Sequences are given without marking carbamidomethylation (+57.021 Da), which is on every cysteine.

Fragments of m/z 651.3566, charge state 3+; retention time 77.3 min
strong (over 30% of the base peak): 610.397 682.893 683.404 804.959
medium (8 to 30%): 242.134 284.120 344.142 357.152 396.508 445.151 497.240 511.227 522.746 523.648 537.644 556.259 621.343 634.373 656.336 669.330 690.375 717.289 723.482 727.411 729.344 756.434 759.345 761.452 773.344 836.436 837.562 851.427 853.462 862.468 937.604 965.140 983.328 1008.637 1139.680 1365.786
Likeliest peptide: DIDPFPQMATLLPLRPK (0.99)
Calculated mass: 1951.0601 Da
Error: -6.2 ppm
Share of listed intensity explained: 47%
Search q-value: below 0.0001
Observed mass: 1951.048 Da
Order taken from the database: D1-I2, T10-L11, P13-K17
Annotation: b3 344.142, internal PQM 357.152, y5 610.397, y11++ 634.373, y12++ 682.893, y6 723.482, y13++ 756.434, y14++ 804.959, y15-H2O++ 853.462, y15++ 862.468, y8 937.604, y9 1008.637, y10 1139.680

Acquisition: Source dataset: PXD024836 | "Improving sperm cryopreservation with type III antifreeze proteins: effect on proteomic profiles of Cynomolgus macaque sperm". The digestion used trypsin. Instrument used: timsTOF Pro.